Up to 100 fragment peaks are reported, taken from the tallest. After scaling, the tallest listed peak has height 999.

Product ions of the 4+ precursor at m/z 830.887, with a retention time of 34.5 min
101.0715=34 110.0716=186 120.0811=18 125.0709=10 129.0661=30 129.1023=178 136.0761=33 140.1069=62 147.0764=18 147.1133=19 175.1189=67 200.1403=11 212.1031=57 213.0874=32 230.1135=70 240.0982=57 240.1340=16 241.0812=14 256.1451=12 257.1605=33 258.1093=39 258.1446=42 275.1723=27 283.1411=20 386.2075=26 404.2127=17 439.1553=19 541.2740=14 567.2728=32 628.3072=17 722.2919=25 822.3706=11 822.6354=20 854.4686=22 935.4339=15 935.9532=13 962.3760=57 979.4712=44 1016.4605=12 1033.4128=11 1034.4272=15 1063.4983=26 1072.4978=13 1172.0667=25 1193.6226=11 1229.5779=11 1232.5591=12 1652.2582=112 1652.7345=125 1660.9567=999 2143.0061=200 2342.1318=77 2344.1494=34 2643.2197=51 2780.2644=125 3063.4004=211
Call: QEPWHGENAKGESGQSTN(deam)REQDLLSHEQK
Certainty: toss-up
Alternatives: QEPWHGENAKGESGQSTNREQ(deam)DLLSHEQK, long shot; QEPWHGENAKGESGQ(deam)STNREQDLLSHEQK, long shot
The fragments leave the site open.
Precursor neutral mass: 3319.519 Da
Marked peaks (first sequence): 101.0715: a1; 110.0716: imm. H; 129.1023: y1-H2O; 147.1133: y1; 230.1135: a2; 240.0982: b2-H2O; 241.0812: b2-NH3; 257.1605: y2-H2O; 258.1093: b2; 258.1446: y2-NH3; 275.1723: y2; 386.2075: y3-H2O; 404.2127: y3; 541.2740: y4; 628.3072: y5; 854.4686: y7; 935.9532: y16(2+); 979.4712: y17(2+); 1063.4983: y19-H2O(2+); 1072.4978: y19(2+); 1172.0667: y21(2+); 2643.2197: y24; 2780.2644: b25; 3063.4004: y27

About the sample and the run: Enzyme used for proteolysis: trypsin. Spectra from Q Exactive HF.